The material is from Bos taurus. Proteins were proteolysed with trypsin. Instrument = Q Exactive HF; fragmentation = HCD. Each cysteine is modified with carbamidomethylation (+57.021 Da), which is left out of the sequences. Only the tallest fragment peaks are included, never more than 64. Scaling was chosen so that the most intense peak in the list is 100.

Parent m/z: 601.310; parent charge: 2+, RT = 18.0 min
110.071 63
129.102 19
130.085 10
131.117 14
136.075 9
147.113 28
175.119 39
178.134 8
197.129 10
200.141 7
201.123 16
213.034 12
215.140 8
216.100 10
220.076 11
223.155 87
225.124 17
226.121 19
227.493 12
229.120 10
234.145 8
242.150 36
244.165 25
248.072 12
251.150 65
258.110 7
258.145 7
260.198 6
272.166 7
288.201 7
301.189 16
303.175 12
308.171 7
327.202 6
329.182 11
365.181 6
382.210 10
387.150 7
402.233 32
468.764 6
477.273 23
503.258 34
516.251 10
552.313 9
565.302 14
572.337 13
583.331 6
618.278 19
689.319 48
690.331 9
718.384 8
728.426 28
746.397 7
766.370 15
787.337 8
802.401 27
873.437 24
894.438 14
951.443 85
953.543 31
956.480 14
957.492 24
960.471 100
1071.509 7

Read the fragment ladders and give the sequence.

Neutral precursor mass: 1200.605 Da, from m/z 601.310 at charge 2+.

y ions, from the C-terminus, starting at water plus a proton (19.018):
y1 175.119: +156.101 = R
y2 303.175: +128.056 = Q
y4 503.258: +200.083 = a gap that may be A + E (this step gives no order)
y5 618.278: +115.020 = D
y6 689.319: +71.041 = A
y7 802.401: +113.082 = L/I
y8 873.437: +71.036 = A
y9 960.471: +87.034 = S
MH+ - last y ion: 241.14 = a gap that may be L/I + Q (this step gives no order)

b series, reading in from the N-terminus, initial value a proton (1.007):
b2 242.150: +241.143 = a gap that may be L/I + Q (this step gives no order)
b3 329.182: +87.032 = S

From these steps alone: [241.143]SALAD[200.083]QR. Each L may be isoleucine.

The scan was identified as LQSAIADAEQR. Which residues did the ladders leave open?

The gap of 241.143 is LQ, calculated 241.143.
The gap of 200.083 is AE, calculated 200.080.
Whole peptide: calculated 1200.610 Da, measured 1200.605.

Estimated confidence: high, 99%
Ions assigned: 960.47 = y9 | 689.32 = y6 | 175.12 = y1 | 242.15 = b2 | 503.26 = y4 | 802.40 = y7 | 873.44 = y8 | 618.28 = y5 | 225.12 = b2-17 | 301.19 = a3 | 303.18 = y2 | 329.18 = b3 | 382.21 = b4-18 | 387.15 = int. ADAE | 1071.51 = y10-17 | 258.11 = int. ADA